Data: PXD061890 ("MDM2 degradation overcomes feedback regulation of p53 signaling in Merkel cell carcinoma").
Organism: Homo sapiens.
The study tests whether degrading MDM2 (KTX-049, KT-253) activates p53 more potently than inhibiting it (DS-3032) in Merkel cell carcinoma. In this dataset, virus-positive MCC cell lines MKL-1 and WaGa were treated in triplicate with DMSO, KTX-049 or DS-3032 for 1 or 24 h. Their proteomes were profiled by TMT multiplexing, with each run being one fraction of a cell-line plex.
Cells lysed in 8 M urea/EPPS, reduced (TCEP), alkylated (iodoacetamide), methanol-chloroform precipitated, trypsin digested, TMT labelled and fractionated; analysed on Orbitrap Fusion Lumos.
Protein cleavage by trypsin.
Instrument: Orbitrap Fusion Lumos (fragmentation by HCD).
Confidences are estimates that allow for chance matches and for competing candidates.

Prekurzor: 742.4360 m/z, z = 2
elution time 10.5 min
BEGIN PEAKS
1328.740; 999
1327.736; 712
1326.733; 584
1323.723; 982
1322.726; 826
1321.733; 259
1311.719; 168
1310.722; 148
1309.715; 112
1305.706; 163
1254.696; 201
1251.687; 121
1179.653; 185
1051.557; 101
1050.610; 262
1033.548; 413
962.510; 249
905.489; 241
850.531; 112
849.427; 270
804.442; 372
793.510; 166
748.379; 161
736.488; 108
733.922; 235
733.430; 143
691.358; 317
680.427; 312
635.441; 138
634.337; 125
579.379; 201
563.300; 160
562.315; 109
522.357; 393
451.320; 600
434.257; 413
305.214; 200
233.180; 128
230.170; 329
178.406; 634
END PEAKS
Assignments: y1 +K[TMTpro] (451.320), y2 +A (522.357), y3 +I (635.441), y4 +T (736.488), y5 +N (850.531), y7 +EA (1050.610), b1 +[TMTpro]-E (434.257), b2 +E (563.300), b3 +A (634.337), b4 +N (748.379), b5 +T (849.427), b6 +I (962.510), b7 +A (1033.548), precursor-18^2+ (733.430), precursor-17^2+ (733.922), whole tag (305.214)
Potential peptides: {"[TMTpro]-EEANTIAK[TMTpro]": 0.99}
PTMs: a TMTpro tag on the N-terminus and a TMTpro tag on K8; Precursor mass error: +2.4 ppm; Matched intensity: 32%; Backbone bonds with an ion: 7 of 7; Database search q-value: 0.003; From protein: Carboxy-terminal domain RNA polymerase II polypeptide A small phosphatase 2 (CTDSP2, O14595); Order not shown by the fragments: none